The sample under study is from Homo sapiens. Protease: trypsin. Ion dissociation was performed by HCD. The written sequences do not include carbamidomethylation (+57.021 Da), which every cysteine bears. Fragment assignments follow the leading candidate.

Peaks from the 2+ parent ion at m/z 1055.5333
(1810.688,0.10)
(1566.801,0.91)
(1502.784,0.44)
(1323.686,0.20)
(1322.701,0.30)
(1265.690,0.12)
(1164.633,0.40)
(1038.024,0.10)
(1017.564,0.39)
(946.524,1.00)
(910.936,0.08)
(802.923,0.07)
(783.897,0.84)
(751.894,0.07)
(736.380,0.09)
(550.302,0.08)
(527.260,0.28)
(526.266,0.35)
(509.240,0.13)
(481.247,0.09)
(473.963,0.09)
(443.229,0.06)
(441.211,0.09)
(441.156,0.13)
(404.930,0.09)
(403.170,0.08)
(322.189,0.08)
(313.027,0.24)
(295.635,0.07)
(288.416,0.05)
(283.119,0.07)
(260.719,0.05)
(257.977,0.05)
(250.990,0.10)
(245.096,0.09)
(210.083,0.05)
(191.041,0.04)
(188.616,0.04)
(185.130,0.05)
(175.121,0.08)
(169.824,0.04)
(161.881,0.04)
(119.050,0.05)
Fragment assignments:
175.121,y1
322.189,y2
550.302,y4
736.380,y5
946.524,y7
1017.564,y8
1164.633,y9
1265.690,y10
1322.701,y11
1566.801,y13
783.897,y13^2+
185.130,b2
443.229,b5
1502.784,y13-CH4SO
526.266,b6-H2O
245.096,internal PM[Oxidation]
403.170,internal GTPM[Oxidation]
Potential peptides:
1. LASNGTPM[Oxidation]GTFAPLWEVFR (prob. 99%)
Formula: C97H144N24O27S
Theoretical neutral mass: 2109.0353 Da
Error: +7.9 ppm
Bonds covered: 12 of 18
Source protein: F-BAR domain only protein 1 (FCHO1, O14526)
Protein positions: 57-75
Protein's organism: Homo sapiens
Precursor neutral mass: 2109.052 Da
Stretches of unproven order: L1-A2, S3-G5, P7-M8, P13-L14, E16-V17